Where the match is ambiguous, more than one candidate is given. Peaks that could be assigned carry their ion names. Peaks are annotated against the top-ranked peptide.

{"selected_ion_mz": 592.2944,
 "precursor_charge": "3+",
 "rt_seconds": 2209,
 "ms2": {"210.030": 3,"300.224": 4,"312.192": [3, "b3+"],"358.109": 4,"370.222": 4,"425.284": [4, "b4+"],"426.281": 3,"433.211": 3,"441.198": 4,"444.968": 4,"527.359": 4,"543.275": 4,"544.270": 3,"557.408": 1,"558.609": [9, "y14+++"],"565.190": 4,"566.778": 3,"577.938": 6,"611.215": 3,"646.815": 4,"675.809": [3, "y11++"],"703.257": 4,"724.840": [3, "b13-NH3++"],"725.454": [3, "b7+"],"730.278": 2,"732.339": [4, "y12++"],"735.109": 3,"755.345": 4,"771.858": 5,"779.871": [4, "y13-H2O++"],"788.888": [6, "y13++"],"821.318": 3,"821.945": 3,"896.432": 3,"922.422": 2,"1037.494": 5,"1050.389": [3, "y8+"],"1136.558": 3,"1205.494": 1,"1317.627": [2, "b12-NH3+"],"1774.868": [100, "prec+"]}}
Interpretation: TPLLATKN[Deamidated]DYDTMYK
Match probability: 0.30
Neutral mass: 1773.861 Da

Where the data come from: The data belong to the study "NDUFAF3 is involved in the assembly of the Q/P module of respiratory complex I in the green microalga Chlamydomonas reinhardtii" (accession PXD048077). Origin (species): Chlamydomonas reinhardtii. Experimental condition: material: purified mitochondria; extract: immunoprecipitation eluate. The peptides come from proteins digested with trypsin. For these measurements the instrument was Q Exactive.